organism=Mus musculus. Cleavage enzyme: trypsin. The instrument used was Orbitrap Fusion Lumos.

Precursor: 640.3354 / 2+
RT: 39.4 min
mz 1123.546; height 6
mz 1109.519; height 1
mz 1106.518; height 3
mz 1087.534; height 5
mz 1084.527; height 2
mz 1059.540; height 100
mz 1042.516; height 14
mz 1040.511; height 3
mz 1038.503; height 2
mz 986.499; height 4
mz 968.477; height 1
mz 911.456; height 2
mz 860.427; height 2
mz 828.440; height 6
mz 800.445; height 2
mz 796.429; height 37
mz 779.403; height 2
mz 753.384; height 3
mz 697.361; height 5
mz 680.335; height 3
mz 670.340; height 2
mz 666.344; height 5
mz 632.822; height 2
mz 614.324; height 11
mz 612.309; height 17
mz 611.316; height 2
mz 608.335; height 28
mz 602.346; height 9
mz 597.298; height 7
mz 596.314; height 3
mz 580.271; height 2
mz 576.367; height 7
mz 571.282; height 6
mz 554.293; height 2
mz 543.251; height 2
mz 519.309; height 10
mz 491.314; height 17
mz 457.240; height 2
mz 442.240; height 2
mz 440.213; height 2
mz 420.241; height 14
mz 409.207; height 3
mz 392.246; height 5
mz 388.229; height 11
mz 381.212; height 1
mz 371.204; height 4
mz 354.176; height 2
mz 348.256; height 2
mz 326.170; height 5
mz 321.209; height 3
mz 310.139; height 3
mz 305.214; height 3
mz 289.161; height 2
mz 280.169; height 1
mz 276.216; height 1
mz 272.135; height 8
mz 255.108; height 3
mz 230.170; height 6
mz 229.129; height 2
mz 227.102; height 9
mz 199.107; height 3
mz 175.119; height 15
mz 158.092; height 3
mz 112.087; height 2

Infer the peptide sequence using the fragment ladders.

From precursor m/z 640.3354 and charge 2+, the neutral mass comes to 1278.656 Da.

Take water plus a proton (19.018) as the start and read the y series from the C-terminus:
y1 175.119: +156.101 = R
y2 289.161: +114.042 = N
y3 388.229: +99.068 = V
y5 614.324: +226.095 = a gap that may be E + P (this step gives no order)
y7 860.427: +246.103 = a gap that may be M(+15.99) + V (this step gives no order)
Intact peptide (MH+) less the final y ion: 419.24 = D with the terminal +304.21

In the b series, reading runs from the N-terminus and begins at a proton (1.007):
b1 420.241: +419.234 = D with the terminal +304.21
b2 519.309: +99.068 = V
b3 666.344: +147.035 = M(+15.99)

Together the steps give (tmtpro)-DVM(ox)<226.095>VNR, with each open stretch written as its mass.

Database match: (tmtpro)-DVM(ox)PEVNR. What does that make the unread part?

PE weighs 226.095, for the gap of 226.095.
The peptide's calculated mass is 1278.656 Da.

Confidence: very strong
Fragment ions: 112.09: immonium R-NH3, 158.09: y1-NH3+, 175.12: y1+, 272.14: y2-NH3+, 289.16: y2+, 305.21: whole tag, 326.17: int. PEV, 371.20: y3-NH3+, 388.23: y3+, 392.25: a1+, 420.24: b1+, 440.21: int. PEVN, 491.31: a2+, 519.31: b2+, 596.31: y5-H2O+, 597.30: y5-NH3+, 602.35: b3-CH4SO+, 608.34: parent-CH4SO++, 614.32: y5+, 666.34: b3+, 697.36: y6-CH4SO+, 796.43: y7-CH4SO+, 828.44: b5-CH4SO+, 860.43: y7+, 1087.53: b7-H2O+